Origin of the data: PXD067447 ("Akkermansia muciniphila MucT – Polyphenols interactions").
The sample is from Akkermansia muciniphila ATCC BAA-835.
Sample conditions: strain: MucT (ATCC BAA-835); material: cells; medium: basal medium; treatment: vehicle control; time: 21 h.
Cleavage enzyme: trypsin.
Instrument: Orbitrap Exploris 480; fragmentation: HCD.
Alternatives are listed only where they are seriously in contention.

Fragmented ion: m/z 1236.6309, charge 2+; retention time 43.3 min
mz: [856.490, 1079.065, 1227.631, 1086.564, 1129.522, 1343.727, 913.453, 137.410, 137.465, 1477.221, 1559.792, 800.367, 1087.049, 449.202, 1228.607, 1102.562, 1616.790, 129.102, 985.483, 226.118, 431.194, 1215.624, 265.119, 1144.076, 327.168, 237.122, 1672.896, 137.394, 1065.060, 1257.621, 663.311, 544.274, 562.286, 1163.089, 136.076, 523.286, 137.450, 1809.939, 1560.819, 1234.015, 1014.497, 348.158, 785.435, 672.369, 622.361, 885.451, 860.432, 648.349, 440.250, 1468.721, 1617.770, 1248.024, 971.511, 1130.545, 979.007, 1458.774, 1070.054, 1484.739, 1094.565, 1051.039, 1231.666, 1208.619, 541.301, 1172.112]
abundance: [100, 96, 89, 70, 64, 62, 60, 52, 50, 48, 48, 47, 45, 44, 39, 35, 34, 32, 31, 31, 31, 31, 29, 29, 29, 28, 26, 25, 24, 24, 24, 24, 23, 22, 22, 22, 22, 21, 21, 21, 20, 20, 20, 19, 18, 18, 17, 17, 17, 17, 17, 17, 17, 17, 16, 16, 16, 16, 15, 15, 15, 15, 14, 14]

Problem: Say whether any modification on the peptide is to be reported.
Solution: None to report.

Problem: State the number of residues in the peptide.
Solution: The peptide is 22 residues long.

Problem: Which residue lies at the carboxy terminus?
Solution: The residue is glutamate (E).

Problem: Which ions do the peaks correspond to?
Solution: 672.37 is y6, 856.49 is y8 +AI, 971.51 is y9 +D, 1102.56 is y10 +M, 1215.62 is y11 +I, 1343.73 is y12 +K, 1458.77 is y13 +D, 1559.79 is y14 +T, 1672.90 is y15 +L, 1809.94 is y16 +H, 1051.04 is y18^2 +YQ, 1086.56 is y19^2 +A, 1144.08 is y20^2 +D, 663.31 is b6, 800.37 is b7 +H, 913.45 is b8 +L, 1014.50 is b9 +T, 1129.52 is b10 +D, 1257.62 is b11 +K, 1616.79 is b14 +IMD, 979.01 is b17^2 +AIR, 1079.07 is b19^2 +SL, 1163.09 is b21^2 +PA, 1484.74 is b13-NH3, 1070.05 is b19-H2O^2, 1227.63 is p-H2O^2, 431.19 is internal IMDA, 136.08 is immonium Y

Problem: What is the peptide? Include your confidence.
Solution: GKDAYQHLTDKIMDAIRSLPAE
Probability: 99%
Other possibilities: none

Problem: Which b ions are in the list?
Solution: b6, b7, b8, b9, b10, b11, b14, b17, b19 and b21.